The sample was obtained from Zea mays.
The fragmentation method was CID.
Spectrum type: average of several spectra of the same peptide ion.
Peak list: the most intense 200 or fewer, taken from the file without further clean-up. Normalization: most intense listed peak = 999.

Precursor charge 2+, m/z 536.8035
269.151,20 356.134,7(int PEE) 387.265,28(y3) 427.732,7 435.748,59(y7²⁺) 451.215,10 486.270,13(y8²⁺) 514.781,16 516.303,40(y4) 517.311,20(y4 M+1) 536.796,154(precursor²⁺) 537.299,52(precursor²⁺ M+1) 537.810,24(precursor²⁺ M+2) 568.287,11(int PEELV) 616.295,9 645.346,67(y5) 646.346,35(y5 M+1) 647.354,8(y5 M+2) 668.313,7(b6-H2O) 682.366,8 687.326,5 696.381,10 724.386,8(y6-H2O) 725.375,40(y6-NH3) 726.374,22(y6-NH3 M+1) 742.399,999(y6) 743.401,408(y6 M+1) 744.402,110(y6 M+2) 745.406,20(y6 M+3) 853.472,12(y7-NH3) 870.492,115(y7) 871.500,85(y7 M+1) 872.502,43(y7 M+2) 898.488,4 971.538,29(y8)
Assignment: TTKPEELVR - 0.99
Modifications: none
Elemental formula: C46H81N13O16
Explained intensity: 96%
Stretches of unproven order: L7-R9